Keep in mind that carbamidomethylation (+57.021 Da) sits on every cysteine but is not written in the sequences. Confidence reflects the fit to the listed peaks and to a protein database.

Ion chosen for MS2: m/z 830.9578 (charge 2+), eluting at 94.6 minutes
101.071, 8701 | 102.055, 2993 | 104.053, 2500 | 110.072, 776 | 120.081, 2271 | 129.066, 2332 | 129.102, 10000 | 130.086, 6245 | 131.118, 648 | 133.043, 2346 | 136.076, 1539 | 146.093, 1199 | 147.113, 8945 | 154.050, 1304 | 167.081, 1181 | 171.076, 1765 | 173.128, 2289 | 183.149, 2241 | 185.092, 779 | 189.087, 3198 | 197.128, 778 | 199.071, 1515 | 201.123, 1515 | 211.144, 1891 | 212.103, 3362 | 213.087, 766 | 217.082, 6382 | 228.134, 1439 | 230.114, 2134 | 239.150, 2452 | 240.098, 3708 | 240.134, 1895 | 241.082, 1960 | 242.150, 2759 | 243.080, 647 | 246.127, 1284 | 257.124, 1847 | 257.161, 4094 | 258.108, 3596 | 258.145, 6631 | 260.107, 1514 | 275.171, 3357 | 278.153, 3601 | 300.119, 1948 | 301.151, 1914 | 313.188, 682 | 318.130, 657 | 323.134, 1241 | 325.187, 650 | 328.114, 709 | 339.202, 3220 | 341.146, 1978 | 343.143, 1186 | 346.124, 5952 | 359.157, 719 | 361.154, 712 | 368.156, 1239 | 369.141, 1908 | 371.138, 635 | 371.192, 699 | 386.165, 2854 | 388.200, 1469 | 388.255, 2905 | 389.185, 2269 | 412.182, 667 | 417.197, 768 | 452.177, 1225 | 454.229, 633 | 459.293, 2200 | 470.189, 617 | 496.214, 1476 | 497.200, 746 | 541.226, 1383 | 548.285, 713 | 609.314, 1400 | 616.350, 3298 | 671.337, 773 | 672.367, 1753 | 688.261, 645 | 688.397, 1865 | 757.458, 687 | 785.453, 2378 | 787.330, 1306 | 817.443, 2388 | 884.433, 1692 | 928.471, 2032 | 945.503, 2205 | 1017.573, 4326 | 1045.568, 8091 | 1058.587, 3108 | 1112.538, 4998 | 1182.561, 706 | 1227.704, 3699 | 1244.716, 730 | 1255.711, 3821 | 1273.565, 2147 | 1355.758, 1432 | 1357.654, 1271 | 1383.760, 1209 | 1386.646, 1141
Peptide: TSEVVRLPYPLQMK
Probability: 0.99
Chemical formula: C75H125N19O21S | Calculated monoisotopic mass: 1659.9018 Da | Matched intensity: 39% | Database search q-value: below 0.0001 | Source protein: Endoplasmic reticulum membrane protein complex subunit 7 (Emc7, Q9EP72) | Precursor neutral mass: 1659.901 Da
Annotation: 147.113 (y1 +K), 278.153 (y2 +M), 616.350 (y5 +PLQ), 1244.716 (y10), 189.087 (b2 +TS), 318.130 (b3 +E), 417.197 (b4 +V), 672.367 (b6 +VR), 785.453 (b7 +L), 1045.568 (b9 +PY), 1255.711 (b11 +PL), 1383.760 (b12 +Q), 129.102 (y1-H2O), 130.086 (y1-NH3), 388.200 (y3-H2O), 389.185 (y3-NH3), 171.076 (b2-H2O), 300.119 (b3-H2O), 757.458 (a7), 1017.573 (a9), 1227.704 (a11), 339.202 (int. PLQ), 101.071 (immonium Q), 102.055 (immonium E), 104.053 (immonium M), 136.076 (immonium Y)
Looks chimeric with: SEEMQTVQQEQILQETQALQK (3+), giving 217.082 (b2), 275.171 (y2), 346.124 (b3), 388.255 (y3), 459.293 (y4), 688.397 (y6), 817.443 (y7), 945.503 (y8), 1058.587 (y9)

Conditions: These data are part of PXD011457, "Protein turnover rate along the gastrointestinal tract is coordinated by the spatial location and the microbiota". The sample under study is from Mus musculus. Recorded for this sample: fraction: SAX fraction pH 11. Cleaved with trypsin. How were the ions fragmented? By HCD.